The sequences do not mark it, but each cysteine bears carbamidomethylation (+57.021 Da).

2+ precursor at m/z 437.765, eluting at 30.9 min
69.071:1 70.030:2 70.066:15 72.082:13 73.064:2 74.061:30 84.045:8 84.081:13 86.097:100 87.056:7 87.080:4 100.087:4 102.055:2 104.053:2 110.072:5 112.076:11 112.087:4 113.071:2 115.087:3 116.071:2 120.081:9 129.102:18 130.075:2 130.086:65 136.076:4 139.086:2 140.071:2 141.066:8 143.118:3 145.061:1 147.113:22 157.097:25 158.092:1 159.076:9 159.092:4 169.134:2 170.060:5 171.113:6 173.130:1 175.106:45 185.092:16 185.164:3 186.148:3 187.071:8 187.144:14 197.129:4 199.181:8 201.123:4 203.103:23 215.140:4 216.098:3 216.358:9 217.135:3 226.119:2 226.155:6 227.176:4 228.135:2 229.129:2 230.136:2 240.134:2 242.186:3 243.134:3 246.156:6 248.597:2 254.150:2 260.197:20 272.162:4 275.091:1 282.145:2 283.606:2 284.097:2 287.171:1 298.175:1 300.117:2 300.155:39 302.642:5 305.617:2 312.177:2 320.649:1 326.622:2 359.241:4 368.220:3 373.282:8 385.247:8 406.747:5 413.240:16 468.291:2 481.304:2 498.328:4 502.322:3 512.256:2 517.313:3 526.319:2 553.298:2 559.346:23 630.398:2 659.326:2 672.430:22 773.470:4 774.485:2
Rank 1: TTLGELLK - 99%
PTMs: none
Elemental formula: C39H71N9O13
Theoretical neutral mass: 873.5171 Da
Intensity explained: 68%
Bond coverage: 7 of 7
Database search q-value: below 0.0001
Species: Echinococcus multilocularis
Measured neutral mass: 873.515 Da
Fragment assignments: a1 at 74.061, E-18 immonium at 84.045, K-17 immonium at 84.081, L/I immonium at 86.097, E immonium at 102.055, y1-18 at 129.102, y1-17 at 130.086, int. LG-28 at 143.118, y1 at 147.113, int. GE-28 at 159.076, int. LG at 171.113, a2 at 175.106, b2-18 at 185.092, int. GE at 187.071, int. TL-28 at 187.144, int. TL-18 at 197.129, int. LL-28 at 199.181, b2 at 203.103, int. TL at 215.140, int. LL at 227.176, y2-18 at 242.186, int. EL at 243.134, int. TLG-18 at 254.150, y2 at 260.197, int. TLG at 272.162, int. LGE-18 at 282.145, b3-18 at 298.175, int. LGE at 300.155, y3 at 373.282, int. LGEL at 413.240, y4 at 502.322, y5 at 559.346, y6 at 672.430, y7 at 773.470

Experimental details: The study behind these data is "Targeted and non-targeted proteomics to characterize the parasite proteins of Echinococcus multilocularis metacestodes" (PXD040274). Origin (species): Echinococcus multilocularis. The enzyme used for digestion was trypsin. Fragmentation method: HCD.